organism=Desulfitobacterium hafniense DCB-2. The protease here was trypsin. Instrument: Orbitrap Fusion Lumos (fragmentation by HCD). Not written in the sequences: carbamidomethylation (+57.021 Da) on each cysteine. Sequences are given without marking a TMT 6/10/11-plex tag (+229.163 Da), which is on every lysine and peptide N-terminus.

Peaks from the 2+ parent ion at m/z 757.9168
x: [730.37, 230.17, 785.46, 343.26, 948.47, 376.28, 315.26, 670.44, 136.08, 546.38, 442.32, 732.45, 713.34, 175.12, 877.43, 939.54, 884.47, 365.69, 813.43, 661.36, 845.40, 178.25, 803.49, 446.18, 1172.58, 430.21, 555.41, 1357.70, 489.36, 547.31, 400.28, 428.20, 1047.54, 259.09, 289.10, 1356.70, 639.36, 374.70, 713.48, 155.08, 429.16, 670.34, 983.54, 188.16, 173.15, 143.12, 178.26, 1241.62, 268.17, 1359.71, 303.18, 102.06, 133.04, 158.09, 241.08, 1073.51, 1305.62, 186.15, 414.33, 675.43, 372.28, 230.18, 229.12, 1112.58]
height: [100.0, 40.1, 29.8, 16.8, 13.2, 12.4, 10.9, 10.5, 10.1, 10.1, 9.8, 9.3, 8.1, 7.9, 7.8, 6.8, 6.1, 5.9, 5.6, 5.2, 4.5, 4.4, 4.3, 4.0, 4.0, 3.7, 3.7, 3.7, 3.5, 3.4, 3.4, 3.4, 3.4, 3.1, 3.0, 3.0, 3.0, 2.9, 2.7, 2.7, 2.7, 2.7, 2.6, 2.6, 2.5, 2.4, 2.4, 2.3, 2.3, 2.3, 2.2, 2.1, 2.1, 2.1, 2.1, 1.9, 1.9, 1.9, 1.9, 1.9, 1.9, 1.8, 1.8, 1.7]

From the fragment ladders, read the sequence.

The precursor is at m/z 757.9168, its charge is 2+, and its neutral mass is 1513.819 Da.

y-ion series, C-terminus onward, starting at 19.018 (water plus a proton):
y1 175.12: +156.10 = R
y2 303.18: +128.06 = Q
y? 730.37: +427.19 = residues not identified by this step
y? 845.40: +115.03 = D
y? 1073.51: +228.11 = a mass that would fit D + L/I, or E + V, or M + P
y? 1172.58: +99.07 = V
MH+ minus the last y ion: 342.25 = L/I with the terminal +229.16

b series | from N-terminus | start H+ (1.007):
b1 343.26: +342.25 = L/I with the terminal +229.16
b2 442.32: +99.06 = V
b3 555.41: +113.09 = L/I
b4 670.44: +115.03 = D
b5 785.46: +115.02 = D
b7 939.54: +154.08 = a mass that would fit G + P

Between the cleavages of b 939.54 and y 303.18, by the precursor mass: 273.11 = a mass that would fit C(+57.02) + L/I, or S + W

Combined: LVLDD<154.08><273.11>QR. These steps give only the mass of each gap. Each L may be isoleucine.

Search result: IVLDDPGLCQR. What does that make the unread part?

PG weighs 154.074, for the gap of 154.08.
LC(+57.02) weighs 273.115, for the gap of 273.11.
Whole peptide: calculated 1513.813 Da, measured 1513.819.

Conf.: very high
Interpreted peaks:
y6: 730.37
tag ion: 230.17
b5: 785.46
b1: 343.26
a1: 315.26
b4: 670.44
b2: 442.32
y6-NH3: 713.34
y1: 175.12
b7: 939.54
y7: 845.40
y3-NH3: 446.18
y10: 1172.58
b3: 555.41
int(PGLC): 428.20
int(CQ): 289.10
int(PG): 155.08
int(PGL): 268.17
y2: 303.18
C(cam) immonium: 133.04
y1-NH3: 158.09
y9: 1073.51
a2: 414.33
int(LD): 229.12